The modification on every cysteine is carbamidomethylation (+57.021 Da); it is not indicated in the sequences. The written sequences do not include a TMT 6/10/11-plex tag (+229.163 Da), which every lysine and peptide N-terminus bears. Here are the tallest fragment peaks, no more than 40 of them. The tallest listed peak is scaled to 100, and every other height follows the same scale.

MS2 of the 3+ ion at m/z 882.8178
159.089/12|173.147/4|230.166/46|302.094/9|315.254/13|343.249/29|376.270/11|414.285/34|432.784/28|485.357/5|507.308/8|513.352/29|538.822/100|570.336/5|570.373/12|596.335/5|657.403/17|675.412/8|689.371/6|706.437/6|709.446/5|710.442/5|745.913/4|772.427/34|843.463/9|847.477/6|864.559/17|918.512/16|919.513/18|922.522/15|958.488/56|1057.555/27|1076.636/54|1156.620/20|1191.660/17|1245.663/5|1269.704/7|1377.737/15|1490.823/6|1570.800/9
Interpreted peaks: 376.270 is y_1+, 507.308 is y_2+, 864.559 is y_3+, 432.784 is y_3++, 1076.636 is y_5+, 538.822 is y_5++, 1191.660 is y_6+, 596.335 is y_6++, 1377.737 is y_7+, 689.371 is y_7++, 1490.823 is y_8+, 745.913 is y_8++, 343.249 is b_1+, 414.285 is b_2+, 513.352 is b_3+, 570.373 is b_4+, 657.403 is b_5+, 772.427 is b_6+, 843.463 is b_7+, 958.488 is b_8+, 1057.555 is b_9+, 1156.620 is b_10+, 1269.704 is b_11+, 1570.800 is b_13+, 315.254 is a_1+, 485.357 is a_3+, 302.094 is int. DAD, 570.336 is int. PDK, 159.089 is immonium W, 230.166 is intact tag
Putative IDs: {"IAVGSDADVVIWDPDKMK": "99%"}
Modifications: only the fixed ones
Elemental formula: C111[13C]12H199N24[15N]3O34S
Monoisotopic mass: 2645.4707 Da
Mass error: -14.8 ppm
Share of listed intensity explained: 88%
Bonds covered: 16 of 17
Taxon: Mus musculus

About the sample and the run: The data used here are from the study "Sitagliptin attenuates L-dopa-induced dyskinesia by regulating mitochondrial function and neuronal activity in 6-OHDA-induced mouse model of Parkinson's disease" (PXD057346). Taxonomy: Mus musculus. The proteins had been digested by trypsin. Recorded with HCD fragmentation (instrument: Orbitrap Exploris 240).